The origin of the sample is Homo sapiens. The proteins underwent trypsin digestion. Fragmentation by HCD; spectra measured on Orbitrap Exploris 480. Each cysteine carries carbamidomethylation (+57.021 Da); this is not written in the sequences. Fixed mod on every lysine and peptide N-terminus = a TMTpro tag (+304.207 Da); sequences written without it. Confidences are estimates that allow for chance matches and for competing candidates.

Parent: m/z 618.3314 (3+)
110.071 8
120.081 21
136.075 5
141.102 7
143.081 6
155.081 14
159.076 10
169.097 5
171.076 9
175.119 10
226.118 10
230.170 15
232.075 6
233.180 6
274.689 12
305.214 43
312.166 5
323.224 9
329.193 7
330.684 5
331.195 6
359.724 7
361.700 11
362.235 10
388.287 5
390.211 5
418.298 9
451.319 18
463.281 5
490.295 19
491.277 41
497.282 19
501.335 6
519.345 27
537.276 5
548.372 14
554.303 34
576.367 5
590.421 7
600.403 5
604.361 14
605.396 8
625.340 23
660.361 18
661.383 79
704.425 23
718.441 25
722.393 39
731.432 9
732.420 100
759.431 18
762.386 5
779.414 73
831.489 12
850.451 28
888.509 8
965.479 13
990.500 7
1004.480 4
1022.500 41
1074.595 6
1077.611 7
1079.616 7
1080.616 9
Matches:
1. GEIGAVGN[Deamidated]AGPAGPAGPR: 0.99
Mods: deamidation on N8
Molecular formula: C73[13C]7H130N22[15N]2O26
Theoretical neutral mass: 1851.9764 Da
Mass error: -2.2 ppm
Explained intensity: 66%
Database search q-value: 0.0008
From protein: Collagen alpha-2(I) chain (COL1A2, P08123)
Protein positions: 265-282
Protein's organism: Homo sapiens
Measured neutral mass: 1851.972 Da
Order taken from the database: P14-A15, G16-P17
Fragment matches:
ion	m/z
PA-CO internal	141.102
GP internal	155.081
PA internal	169.097
y1	175.119
AGP internal	226.118
cleaved tag	305.214
y3-NH3	312.166
y3	329.193
y8++	361.700
b1	362.235
y9++	390.211
a2	463.281
b2	491.277
y5	497.282
y6-NH3	537.276
y6	554.303
a3	576.367
b3	604.361
y7	625.340
b4	661.383
a5	704.425
y8	722.393
b5	732.420
y9-NH3	762.386
y9	779.414
b6	831.489
y10	850.451
b7	888.509
y11	965.479
y12	1022.500